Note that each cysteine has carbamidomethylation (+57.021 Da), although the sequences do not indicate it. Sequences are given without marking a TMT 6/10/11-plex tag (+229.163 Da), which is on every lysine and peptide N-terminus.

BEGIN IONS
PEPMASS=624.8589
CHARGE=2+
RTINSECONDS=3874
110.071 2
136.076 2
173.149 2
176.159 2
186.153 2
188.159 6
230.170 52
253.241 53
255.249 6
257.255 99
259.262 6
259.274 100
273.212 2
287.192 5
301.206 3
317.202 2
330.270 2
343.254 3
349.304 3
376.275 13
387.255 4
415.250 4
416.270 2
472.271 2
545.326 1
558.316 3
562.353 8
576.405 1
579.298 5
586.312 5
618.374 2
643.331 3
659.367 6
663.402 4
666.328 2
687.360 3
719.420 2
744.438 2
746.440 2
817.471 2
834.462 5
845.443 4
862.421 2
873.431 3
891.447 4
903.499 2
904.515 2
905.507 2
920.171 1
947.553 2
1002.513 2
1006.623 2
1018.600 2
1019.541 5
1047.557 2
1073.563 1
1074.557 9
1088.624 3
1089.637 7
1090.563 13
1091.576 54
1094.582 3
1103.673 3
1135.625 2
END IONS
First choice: GQGNTWK 0.90
Elemental formula: C50[13C]8H91N13[15N]2O15; Precursor mass error: +0.3 ppm; Bonds covered: 6 of 6; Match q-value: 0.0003; Protein: Uncharacterized protein (MGAL_10B065396, A0A8B6CBJ1); Position in protein: 62-68; Taxon: Mytilus galloprovincialis; Residues the ladder does not order: none
Explained peaks: 230.170 -> intact tag; 376.275 -> y1; 562.353 -> y2; 659.367 -> a5; 586.312 -> b4; 834.462 -> y5; 287.192 -> b1; 845.443 -> a6; 415.250 -> b2; 663.402 -> y3; 387.255 -> a2; 687.360 -> b5; 873.431 -> b6; 558.316 -> a4; 472.271 -> b3; 545.326 -> y2-NH3

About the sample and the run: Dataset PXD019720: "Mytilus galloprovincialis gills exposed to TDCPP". The sample was sourced from Mytilus galloprovincialis. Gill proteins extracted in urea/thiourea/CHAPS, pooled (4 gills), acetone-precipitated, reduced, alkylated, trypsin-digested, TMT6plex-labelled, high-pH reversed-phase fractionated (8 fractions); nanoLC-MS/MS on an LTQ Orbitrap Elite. Conditions of this sample: run type: fraction series; material: gills; mixed conditions: control, solvent control (acetone) and TDCPP 10 µg/L at 7 and 28 days; extract: high pH reversed-phase peptide fraction; fraction: fraction 6. Peptides were produced with trypsin as the protease. The instrument in this experiment was LTQ Orbitrap Elite.